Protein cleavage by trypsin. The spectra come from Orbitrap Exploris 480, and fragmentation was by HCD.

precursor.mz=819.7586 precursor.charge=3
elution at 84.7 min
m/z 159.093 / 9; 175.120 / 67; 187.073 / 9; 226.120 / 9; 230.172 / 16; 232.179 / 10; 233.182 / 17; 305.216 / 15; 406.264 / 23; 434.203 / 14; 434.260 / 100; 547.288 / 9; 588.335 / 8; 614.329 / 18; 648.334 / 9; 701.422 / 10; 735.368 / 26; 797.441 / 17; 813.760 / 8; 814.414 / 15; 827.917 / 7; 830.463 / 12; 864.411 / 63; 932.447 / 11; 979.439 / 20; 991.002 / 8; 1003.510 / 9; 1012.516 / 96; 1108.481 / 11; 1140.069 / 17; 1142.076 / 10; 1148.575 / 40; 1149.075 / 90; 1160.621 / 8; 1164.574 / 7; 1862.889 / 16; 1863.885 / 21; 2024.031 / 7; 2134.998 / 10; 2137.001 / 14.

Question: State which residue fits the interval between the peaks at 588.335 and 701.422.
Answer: Taking the difference yields 113.087, in agreement with leucine or isoleucine (L/I), residue mass 113.084.

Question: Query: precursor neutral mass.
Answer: Result 2456.254 Da; calc: (m/z − 1.00728) × 3.

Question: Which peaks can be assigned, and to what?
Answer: 175.120 [y1] | 434.203 [y4] | 547.288 [y5] | 648.334 [y6] | 735.368 [y7] | 864.411 [y8] | 979.439 [y9] | 1108.481 [y10] | 814.414 [y12²⁺] | 2024.031 [y16] | 1012.516 [y16²⁺] | 434.260 [b1] | 588.335 [b3] | 701.422 [b4] | 830.463 [b5] | 797.441 [b9²⁺] | 1142.076 [b16²⁺] | 1003.510 [y16-H2O²⁺] | 406.264 [a1] | 813.760 [parent-H2O³⁺] | 305.216 [whole tag]

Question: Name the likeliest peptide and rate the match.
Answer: (+304.21)-EPGLESK(+304.21)EDESTISGDR
Estimated confidence: strong

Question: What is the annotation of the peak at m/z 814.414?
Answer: m/z 814.414 is due to y12²⁺, that is, the last 12 residues (SKEDESTISGDR), charge 2+.